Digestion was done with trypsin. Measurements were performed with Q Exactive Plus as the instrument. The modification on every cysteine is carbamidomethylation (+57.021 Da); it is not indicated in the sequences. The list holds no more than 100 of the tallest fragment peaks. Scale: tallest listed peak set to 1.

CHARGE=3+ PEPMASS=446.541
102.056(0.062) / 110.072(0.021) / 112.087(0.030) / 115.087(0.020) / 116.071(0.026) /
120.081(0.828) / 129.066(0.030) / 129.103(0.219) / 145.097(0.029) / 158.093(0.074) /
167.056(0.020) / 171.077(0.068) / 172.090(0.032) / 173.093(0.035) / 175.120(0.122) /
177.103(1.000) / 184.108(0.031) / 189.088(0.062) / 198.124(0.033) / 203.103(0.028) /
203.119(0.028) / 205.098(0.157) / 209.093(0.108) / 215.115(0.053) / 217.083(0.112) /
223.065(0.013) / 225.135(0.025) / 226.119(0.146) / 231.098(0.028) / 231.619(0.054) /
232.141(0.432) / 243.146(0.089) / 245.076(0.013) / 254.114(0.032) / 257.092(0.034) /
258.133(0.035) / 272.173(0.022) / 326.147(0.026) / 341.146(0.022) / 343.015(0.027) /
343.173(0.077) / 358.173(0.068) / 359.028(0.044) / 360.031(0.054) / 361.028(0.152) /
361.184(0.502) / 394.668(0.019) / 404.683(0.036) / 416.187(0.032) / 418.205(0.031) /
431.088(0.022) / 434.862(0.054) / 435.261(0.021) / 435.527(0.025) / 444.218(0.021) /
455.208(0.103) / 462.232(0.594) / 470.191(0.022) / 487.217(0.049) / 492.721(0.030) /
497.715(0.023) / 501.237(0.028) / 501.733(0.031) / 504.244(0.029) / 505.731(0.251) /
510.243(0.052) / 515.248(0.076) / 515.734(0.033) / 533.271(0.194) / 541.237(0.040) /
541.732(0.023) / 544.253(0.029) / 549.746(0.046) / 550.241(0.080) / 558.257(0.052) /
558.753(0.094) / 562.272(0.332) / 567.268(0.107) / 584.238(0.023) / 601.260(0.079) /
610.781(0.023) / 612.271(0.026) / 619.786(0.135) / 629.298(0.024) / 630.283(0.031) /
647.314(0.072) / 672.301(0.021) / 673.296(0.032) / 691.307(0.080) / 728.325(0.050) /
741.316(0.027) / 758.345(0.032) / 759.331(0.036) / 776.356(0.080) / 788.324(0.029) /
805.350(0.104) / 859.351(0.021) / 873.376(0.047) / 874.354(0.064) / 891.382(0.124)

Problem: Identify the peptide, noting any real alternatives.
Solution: GFNKDENATEGR
Estimated probability: 0.99

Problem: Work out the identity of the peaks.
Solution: imm(E) = 102.06; imm(R-NH3) = 112.09; imm(F) = 120.08; internal-AT-CO = 145.10; y1-NH3 = 158.09; y3-H2O²⁺ = 172.09; internal-AT = 173.09; y1 = 175.12; a2 = 177.10; internal-TE-CO = 203.10; b2 = 205.10; y2-NH3 = 215.12; internal-DE-CO = 217.08; internal-TE = 231.10; y4²⁺ = 231.62; y2 = 232.14; internal-NK = 243.15; internal-DE = 245.08; y5-H2O²⁺ = 258.13; y3-H2O = 343.17; internal-NKD = 358.17; y3 = 361.18; b7-NH3²⁺ = 394.67; y4-H2O = 444.22; y4 = 462.23; internal-NKDE = 487.22; y9-H2O²⁺ = 501.24; y9-NH3²⁺ = 501.73; y9²⁺ = 510.24; y5 = 533.27; b5-H2O = 544.25; y10-H2O²⁺ = 558.26; y10-NH3²⁺ = 558.75; y10²⁺ = 567.27; y6-H2O = 629.30; y6-NH3 = 630.28; y6 = 647.31; b6-H2O = 673.30; b6 = 691.31; y7-H2O = 758.35; y7-NH3 = 759.33; y7 = 776.36; b7-NH3 = 788.32; b7 = 805.35; y8-H2O = 873.38; y8-NH3 = 874.35; y8 = 891.38

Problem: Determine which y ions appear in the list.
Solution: y1, y2, y3, y4, y5, y6, y7, y8, y9 and y10.

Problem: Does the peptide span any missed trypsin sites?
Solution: 1, C-terminal to K4.